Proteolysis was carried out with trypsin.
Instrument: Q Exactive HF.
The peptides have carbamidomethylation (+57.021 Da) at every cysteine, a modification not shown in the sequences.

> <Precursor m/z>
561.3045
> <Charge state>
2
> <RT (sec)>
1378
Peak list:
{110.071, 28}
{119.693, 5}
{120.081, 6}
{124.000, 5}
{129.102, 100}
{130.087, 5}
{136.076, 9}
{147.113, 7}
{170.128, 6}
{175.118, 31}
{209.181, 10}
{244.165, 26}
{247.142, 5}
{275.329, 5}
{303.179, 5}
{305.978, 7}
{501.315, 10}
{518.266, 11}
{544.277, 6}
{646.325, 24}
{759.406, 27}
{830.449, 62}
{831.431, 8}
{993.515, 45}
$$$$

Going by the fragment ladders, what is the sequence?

Precursor: m/z 561.3045; charge: 2+; neutral mass: 1120.594 Da.

For the y series, read from the C-terminus and start from water plus a proton (19.018):
y1 175.118: +156.100 = R
y2 303.179: +128.061 = Q
y4 518.266: +215.087 = tentatively N + T, or Q + S, order unknown
y5 646.325: +128.059 = Q
y6 759.406: +113.081 = L/I
y7 830.449: +71.043 = A
y8 993.515: +163.066 = Y
Taking the last y ion from MH+ leaves 128.09 = K

These singly charged ions give only part of the sequence: KYALQ[215.087]QR. Read L as L or I.

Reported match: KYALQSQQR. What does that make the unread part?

Gap 215.087 -> SQ (215.091)
The peptide's calculated mass is 1120.599 Da.

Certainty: 99%
Marked peaks: 136.076 Imm-Y, 175.118 y1+, 303.179 y2+, 518.266 y4+, 646.325 y5+, 759.406 y6+, 830.449 y7+, 993.515 y8+